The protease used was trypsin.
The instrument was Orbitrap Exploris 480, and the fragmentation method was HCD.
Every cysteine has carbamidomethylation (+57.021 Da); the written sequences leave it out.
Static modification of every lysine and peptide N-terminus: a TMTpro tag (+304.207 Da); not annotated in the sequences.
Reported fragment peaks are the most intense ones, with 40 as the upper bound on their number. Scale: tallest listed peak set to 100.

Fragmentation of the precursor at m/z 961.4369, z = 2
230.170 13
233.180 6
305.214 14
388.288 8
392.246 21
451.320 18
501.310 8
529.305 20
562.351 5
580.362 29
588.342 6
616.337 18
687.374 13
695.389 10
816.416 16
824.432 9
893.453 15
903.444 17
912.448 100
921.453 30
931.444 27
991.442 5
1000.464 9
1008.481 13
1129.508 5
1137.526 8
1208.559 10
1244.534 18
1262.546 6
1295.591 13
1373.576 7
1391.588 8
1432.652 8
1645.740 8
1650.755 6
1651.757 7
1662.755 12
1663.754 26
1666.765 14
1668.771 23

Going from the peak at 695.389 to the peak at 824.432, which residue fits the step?
Gap of 129.043 observed, consistent with residue mass 129.043 for glutamate (E).

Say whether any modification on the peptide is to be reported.
Yes, the peptide carries phosphorylation on S7.

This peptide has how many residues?
Its length is 11 residues.

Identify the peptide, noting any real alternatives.
SHSAEDS[Phospho]EDEK, probability 99%

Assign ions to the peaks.
* 305.21 = intact tag
* 392.25 = b1+
* 451.32 = y1+
* 501.31 = a2+
* 529.31 = b2+
* 562.35 = y2-H2O+
* 580.36 = y2+
* 588.34 = a3+
* 616.34 = b3+
* 687.37 = b4+
* 695.39 = y3+
* 816.42 = b5+
* 824.43 = y4+
* 893.45 = y5-H3PO4+
* 903.44 = a6+
* 912.45 = precursor-H3PO4++
* 931.44 = b6+
* 1000.46 = b7-H3PO4+
* 1008.48 = y6-H3PO4+
* 1129.51 = b8-H3PO4+
* 1137.53 = y7-H3PO4+
* 1208.56 = y8-H3PO4+
* 1244.53 = b9-H3PO4+
* 1295.59 = y9-H3PO4+
* 1373.58 = b10-H3PO4+
* 1432.65 = y10-H3PO4+

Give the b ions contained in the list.
b1, b2, b3, b4, b5 and b6.